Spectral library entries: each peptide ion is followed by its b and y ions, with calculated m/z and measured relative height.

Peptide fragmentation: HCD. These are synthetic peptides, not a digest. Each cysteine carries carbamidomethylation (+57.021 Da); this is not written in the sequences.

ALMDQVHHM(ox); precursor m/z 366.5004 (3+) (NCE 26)
```text
166.053 / 420 "y1"
185.128 / 200 "b2"
303.112 / 230 "y2"
334.153 / 80 "y5 2+"
391.666 / 290 "y6 2+"
440.171 / 310 "y3"
457.186 / 999 "y7 2+"
513.728 / 140 "y8 2+"
539.240 / 190 "y4"
667.298 / 190 "y5"
782.325 / 589 "y6"
913.365 / 70 "y7"
```

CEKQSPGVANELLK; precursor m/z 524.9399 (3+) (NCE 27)
```text
147.113 / 100 "y1"
260.197 / 60 "y2"
290.081 / 60 "b2"
317.137 / 90 "b5 2+"
344.205 / 70 "y6 2+"
365.663 / 80 "b6 2+"
373.281 / 40 "y3"
393.740 / 60 "y7 2+"
394.174 / 170 "b7 2+"
418.175 / 20 "b3"
443.708 / 170 "b8 2+"
470.777 / 549 "y9 2+"
479.227 / 80 "b9 2+"
502.324 / 40 "y4"
514.293 / 50 "y10 2+"
546.234 / 60 "b4"
600.769 / 50 "b11 2+"
616.366 / 310 "y5"
633.266 / 290 "b5"
642.370 / 70 "y12 2+"
687.404 / 999 "y6"
713.853 / 30 "b13 2+"
786.472 / 170 "y7"
787.340 / 330 "b7"
843.493 / 430 "y8"
886.409 / 60 "b8"
940.546 / 140 "y9"
```

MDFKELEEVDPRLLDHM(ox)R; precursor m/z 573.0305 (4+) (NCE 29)
```text
230.110 / 10 "y3 2+"
247.075 / 60 "b2"
351.859 / 160 "y8 3+"
423.224 / 20 "y10 3+"
459.213 / 60 "y3"
511.729 / 20 "b8 2+"
527.285 / 999 "y8 2+"
584.798 / 20 "y9 2+"
618.776 / 10 "b10 2+"
632.660 / 20 "y15 3+"
634.332 / 50 "y10 2+"
651.281 / 20 "b5"
681.682 / 50 "y16 3+"
698.854 / 80 "y11 2+"
720.025 / 120 "y17 3+"
763.375 / 50 "y12 2+"
764.365 / 40 "b6"
819.917 / 30 "y13 2+"
884.438 / 30 "y14 2+"
893.407 / 30 "b7"
1022.450 / 40 "b8"
1236.545 / 20 "b10"
```

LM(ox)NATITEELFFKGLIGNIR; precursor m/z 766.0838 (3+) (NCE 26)
```text
175.119 / 19 "y1"
261.127 / 333 "b2"
375.170 / 111 "b3"
446.207 / 185 "b4"
459.267 / 55 "y4"
509.314 / 37 "y9 2+"
547.254 / 37 "b5"
572.352 / 37 "y5"
582.848 / 37 "y10 2+"
639.390 / 37 "y11 2+"
660.339 / 37 "b6"
742.457 / 148 "y7"
768.433 / 55 "y13 2+"
818.956 / 278 "y14 2+"
870.552 / 37 "y8"
875.499 / 259 "y15 2+"
926.022 / 574 "y16 2+"
961.541 / 204 "y17 2+"
1017.620 / 37 "y9"
1018.562 / 999 "y18 2+"
1092.080 / 37 "y19 2+"
1164.689 / 37 "y10"
```

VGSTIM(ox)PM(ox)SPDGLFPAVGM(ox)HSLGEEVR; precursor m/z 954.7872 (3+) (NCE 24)
```text
175.119 / 54 "y1"
274.187 / 54 "y2"
458.261 / 81 "b5"
565.767 / 54 "y10 2+"
589.294 / 27 "y5"
605.296 / 216 "b6"
615.301 / 27 "y11 2+"
699.346 / 243 "y13 2+"
772.880 / 54 "y14 2+"
789.410 / 27 "y7"
857.933 / 54 "y16 2+"
926.469 / 27 "y8"
963.973 / 108 "y18 2+"
1007.489 / 54 "y19 2+"
1129.533 / 756 "y21 2+"
1130.526 / 999 "y10"
1203.050 / 135 "y22 2+"
1318.602 / 54 "b13"
1397.684 / 135 "y13"
1465.670 / 27 "b14"
```

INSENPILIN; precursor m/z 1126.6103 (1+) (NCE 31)
```text
133.061 / 195 "y1"
228.134 / 506 "b2"
359.229 / 195 "y3"
444.209 / 169 "b4"
558.252 / 895 "b5"
569.366 / 921 "y5"
655.305 / 973 "b6"
768.389 / 999 "b7"
881.473 / 765 "b8"
```

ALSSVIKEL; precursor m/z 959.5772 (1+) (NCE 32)
```text
185.128 / 206 "b2"
261.145 / 48 "y2"
272.160 / 206 "b3"
359.193 / 254 "b4"
389.239 / 999 "y3"
458.261 / 999 "b5"
502.324 / 444 "y4"
571.345 / 301 "b6"
601.392 / 48 "y5"
688.424 / 79 "y6"
699.440 / 79 "b7"
775.456 / 95 "y7"
828.483 / 872 "b8"
```

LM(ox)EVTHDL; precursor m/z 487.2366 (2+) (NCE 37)
```text
132.102 / 100 "y1"
247.129 / 160 "y2"
261.127 / 220 "b2"
384.188 / 999 "y3"
390.169 / 100 "b3"
421.689 / 10 "b7 2+"
430.695 / 20 "y7 2+"
485.235 / 539 "y4"
489.238 / 10 "b4"
584.304 / 170 "y5"
590.285 / 10 "b5"
713.346 / 220 "y6"
842.371 / 20 "b7"
860.382 / 110 "y7"
```

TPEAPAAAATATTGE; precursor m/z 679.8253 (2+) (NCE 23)
```text
148.060 / 390 "y1"
199.108 / 97 "b2"
205.082 / 609 "y2"
306.130 / 999 "y3"
328.150 / 97 "b3"
399.187 / 463 "b4"
407.177 / 609 "y4"
478.214 / 268 "y5"
496.240 / 24 "b5"
567.277 / 122 "b6"
579.262 / 317 "y6"
638.314 / 292 "b7"
650.299 / 244 "y7"
709.352 / 317 "b8"
721.336 / 146 "y8"
780.389 / 439 "b9"
792.373 / 49 "y9"
863.411 / 171 "y10"
881.436 / 268 "b10"
952.473 / 390 "b11"
960.463 / 122 "y11"
1053.521 / 390 "b12"
1154.569 / 97 "b13"
```

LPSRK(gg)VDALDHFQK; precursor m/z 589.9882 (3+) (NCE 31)
```text
147.113 / 163 "y1"
211.144 / 54 "b2"
275.171 / 43 "y2"
280.153 / 43 "y4 2+"
337.666 / 11 "y5 2+"
398.245 / 54 "b6 2+"
422.240 / 109 "y3"
429.727 / 87 "y7 2+"
455.759 / 65 "b7 2+"
487.241 / 33 "y8 2+"
491.277 / 87 "b8 2+"
547.819 / 33 "b9 2+"
559.299 / 196 "y4"
605.333 / 43 "b10 2+"
673.862 / 141 "b11 2+"
674.326 / 217 "y5"
735.894 / 22 "y11 2+"
747.397 / 130 "b12 2+"
779.410 / 326 "y12 2+"
787.410 / 98 "y6"
811.426 / 87 "b13 2+"
827.937 / 999 "y13 2+"
858.447 / 141 "y7"
910.510 / 76 "b7"
973.474 / 163 "y8"
981.548 / 54 "b8"
1209.659 / 43 "b10"
```

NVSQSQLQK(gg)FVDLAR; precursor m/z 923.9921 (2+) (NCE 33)
```text
175.119 / 260 "y1"
214.119 / 779 "b2"
246.156 / 250 "y2"
301.151 / 130 "b3"
359.240 / 559 "y3"
429.209 / 60 "b4"
474.267 / 719 "y4"
516.241 / 110 "b5"
573.336 / 370 "y5"
644.300 / 120 "b6"
709.891 / 130 "y11 2+"
720.404 / 869 "y6"
757.384 / 130 "b7"
773.920 / 90 "y12 2+"
817.436 / 400 "y13 2+"
866.971 / 280 "y14 2+"
885.442 / 60 "b8"
962.542 / 749 "y7"
1090.600 / 999 "y8"
1127.580 / 70 "b9"
1203.684 / 839 "y9"
1331.743 / 440 "y10"
1418.775 / 899 "y11"
1546.834 / 170 "y12"
1633.866 / 410 "y13"
```